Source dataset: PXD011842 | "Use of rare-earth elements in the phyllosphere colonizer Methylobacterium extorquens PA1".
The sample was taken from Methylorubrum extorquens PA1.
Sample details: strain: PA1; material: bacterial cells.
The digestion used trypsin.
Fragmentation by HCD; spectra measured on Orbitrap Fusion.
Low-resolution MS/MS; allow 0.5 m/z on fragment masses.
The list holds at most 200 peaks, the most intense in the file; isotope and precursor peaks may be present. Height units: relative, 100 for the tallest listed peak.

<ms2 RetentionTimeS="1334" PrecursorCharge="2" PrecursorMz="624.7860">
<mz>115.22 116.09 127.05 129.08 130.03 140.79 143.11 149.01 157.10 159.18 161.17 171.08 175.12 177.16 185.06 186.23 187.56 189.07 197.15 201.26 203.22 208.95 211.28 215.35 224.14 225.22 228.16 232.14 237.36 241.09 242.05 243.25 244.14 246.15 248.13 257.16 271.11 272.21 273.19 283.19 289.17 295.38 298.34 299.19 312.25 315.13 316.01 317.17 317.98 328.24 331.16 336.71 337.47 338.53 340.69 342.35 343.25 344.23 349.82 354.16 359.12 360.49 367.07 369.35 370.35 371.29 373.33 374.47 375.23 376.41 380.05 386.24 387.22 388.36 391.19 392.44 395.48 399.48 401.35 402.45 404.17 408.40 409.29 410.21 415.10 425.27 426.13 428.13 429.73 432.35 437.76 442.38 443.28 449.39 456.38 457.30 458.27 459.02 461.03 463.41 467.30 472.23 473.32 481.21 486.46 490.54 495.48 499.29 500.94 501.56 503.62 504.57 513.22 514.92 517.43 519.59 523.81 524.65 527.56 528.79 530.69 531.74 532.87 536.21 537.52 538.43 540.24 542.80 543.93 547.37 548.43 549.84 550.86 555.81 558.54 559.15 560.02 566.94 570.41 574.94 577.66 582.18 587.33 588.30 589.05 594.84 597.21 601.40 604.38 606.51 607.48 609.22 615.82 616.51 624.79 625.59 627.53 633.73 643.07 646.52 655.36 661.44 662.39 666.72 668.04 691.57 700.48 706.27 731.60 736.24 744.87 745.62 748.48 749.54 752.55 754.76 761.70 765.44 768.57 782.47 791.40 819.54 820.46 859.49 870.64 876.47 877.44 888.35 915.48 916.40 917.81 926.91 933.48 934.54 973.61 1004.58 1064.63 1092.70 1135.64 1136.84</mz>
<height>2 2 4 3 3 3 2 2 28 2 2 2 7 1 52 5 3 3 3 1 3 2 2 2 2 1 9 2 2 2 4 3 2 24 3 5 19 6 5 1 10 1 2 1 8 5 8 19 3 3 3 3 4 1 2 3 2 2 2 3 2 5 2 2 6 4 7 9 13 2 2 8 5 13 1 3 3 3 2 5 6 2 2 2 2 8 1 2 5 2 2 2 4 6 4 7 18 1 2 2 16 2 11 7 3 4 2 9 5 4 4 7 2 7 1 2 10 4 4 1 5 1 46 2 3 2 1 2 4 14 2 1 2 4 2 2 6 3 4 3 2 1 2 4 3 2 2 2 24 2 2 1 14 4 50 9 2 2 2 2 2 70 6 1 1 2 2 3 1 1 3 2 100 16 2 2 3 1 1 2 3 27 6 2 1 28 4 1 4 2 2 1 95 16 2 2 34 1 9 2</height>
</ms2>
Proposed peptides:
1) IAMGGASGGGDEAR (very high, 99%)
Mods: none | Matched intensity: 55% | Cleavages seen: 11 of 13 | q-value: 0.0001
Fragment annotation:
m/z 748.48: y8+
m/z 933.48: y11+
m/z 661.44: y7+
m/z 185.06: b2+
m/z 532.87: y12++
m/z 1064.63: y12+
m/z 157.10: a2+ or y1-H2O+
m/z 876.47: y10+
m/z 819.54: y9+
m/z 246.15: y2+
m/z 604.38: y6+
m/z 458.27: y11-H2O++
m/z 467.30: y11++
m/z 934.54: y11+ iso1
m/z 749.54: y8+ iso1
m/z 547.37: y5+
m/z 615.82: precursor-H2O++
m/z 375.23: y3+
m/z 473.32: a6+ or y4-NH3+
m/z 523.81: y12-H2O++
m/z 228.16: y2-H2O+
m/z 1135.64: y13+
m/z 373.33: b4+
m/z 662.39: y7+ iso1
m/z 820.46: y9+ iso1
m/z 570.41: b7-H2O+
m/z 877.44: y10+ iso1
m/z 588.30: b7+
m/z 915.48: y11-H2O+
m/z 548.43: y5+ iso1
m/z 859.49: y10-NH3+
m/z 298.34: b3-H2O+
m/z 376.41: y3+ iso1
m/z 1136.84: y13+ iso1